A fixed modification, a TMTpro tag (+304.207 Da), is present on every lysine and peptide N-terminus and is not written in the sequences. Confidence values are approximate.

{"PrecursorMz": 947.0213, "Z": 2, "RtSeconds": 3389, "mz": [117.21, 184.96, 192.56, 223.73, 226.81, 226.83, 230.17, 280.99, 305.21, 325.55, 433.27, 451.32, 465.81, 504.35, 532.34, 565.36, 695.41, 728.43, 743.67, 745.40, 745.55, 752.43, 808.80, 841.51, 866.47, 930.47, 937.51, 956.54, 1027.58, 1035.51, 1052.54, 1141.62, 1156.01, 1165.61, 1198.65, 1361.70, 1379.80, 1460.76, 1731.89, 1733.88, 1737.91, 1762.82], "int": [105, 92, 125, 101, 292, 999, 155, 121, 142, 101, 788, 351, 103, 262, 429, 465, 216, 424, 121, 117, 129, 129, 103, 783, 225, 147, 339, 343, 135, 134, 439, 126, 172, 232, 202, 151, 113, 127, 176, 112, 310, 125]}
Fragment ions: 451.32 (y_1), 565.36 (y_2), 728.43 (y_3), 841.51 (y_4), 956.54 (y_5), 1027.58 (y_6), 1141.62 (y_7), 1198.65 (y_8), 1361.70 (y_9), 1460.76 (y_10), 433.27 (b_1), 532.34 (b_2), 695.41 (b_3), 752.43 (b_4), 866.47 (b_5), 937.51 (b_6), 1052.54 (b_7), 1165.61 (b_8), 1035.51 (b_7-NH3), 504.35 (a_2), 305.21 (tag ion)
Candidates, best first:
- QVYGNAN[Deamidated]LYNK (99%)
Modifications: deamidation on N7
Chemical formula: C73[13C]14H135N17[15N]4O25
Precursor error: -0.5 ppm

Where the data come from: Enzyme: trypsin. Acquisition was done on Orbitrap Fusion Lumos.